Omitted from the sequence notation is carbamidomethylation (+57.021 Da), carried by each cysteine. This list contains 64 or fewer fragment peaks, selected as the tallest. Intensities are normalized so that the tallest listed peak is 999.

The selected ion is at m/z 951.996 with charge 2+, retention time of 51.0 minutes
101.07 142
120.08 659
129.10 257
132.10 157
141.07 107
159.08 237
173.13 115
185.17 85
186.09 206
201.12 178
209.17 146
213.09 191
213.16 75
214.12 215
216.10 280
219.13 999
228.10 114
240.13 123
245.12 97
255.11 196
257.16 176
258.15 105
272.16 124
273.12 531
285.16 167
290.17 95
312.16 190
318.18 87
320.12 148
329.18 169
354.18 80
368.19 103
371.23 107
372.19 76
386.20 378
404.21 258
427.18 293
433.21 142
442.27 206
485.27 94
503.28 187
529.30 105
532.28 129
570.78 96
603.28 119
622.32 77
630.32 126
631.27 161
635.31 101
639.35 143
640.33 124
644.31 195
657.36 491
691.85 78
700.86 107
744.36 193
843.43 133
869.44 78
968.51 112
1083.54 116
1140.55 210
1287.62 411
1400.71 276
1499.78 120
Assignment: KELASQPDVDGFLVGGASL
Posterior probability: 99%
Other candidates: n/a
Mods: none
Chemical formula: C84H135N21O29
Intensity explained: 82%
Measured neutral mass: 1901.977 Da
Fragment annotation: y1 at 132.10, y2 at 219.13, y3 at 290.17, y5 at 404.21, y6 at 503.28, b2 at 258.15, b3 at 371.23, b4 at 442.27, b5 at 529.30, b6 at 657.36, b8 at 869.44, b9 at 968.51, b10 at 1083.54, b11 at 1140.55, b11^2 at 570.78, b12 at 1287.62, b12^2 at 644.31, b13 at 1400.71, b13^2 at 700.86, b14 at 1499.78, y2-H2O at 201.12, y3-H2O at 272.16, y4-H2O at 329.18, y5-H2O at 386.20, y6-H2O at 485.27, b2-H2O at 240.13, b6-H2O at 639.35, b6-NH3 at 640.33, b12-H2O^2 at 635.31, b13-H2O^2 at 691.85, internal-AS-H2O at 141.07, internal-AS at 159.08, internal-LV-CO at 185.17, internal-GGA at 186.09, internal-PD at 213.09, internal-LV at 213.16, internal-VGG at 214.12, internal-SQ at 216.10, internal-GGAS at 273.12, internal-VGGA at 285.16, internal-PDV at 312.16, internal-GFL at 318.18, internal-DGF at 320.12, internal-PDVD at 427.18, internal-DGFL at 433.21, internal-PDVDGF at 631.27, imm Q at 101.07, imm F at 120.08

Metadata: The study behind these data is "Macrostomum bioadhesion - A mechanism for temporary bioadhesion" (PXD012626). Species: Macrostomum lignano. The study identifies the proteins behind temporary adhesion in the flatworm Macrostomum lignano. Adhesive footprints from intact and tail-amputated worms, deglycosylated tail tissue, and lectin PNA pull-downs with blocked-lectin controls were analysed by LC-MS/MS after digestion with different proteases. Sample conditions: strain: DV1; material: tail tissue; extract: deglycosylated. The peptides come from proteins digested with Lys-N. The instrument was Q Exactive, and the fragmentation method was HCD.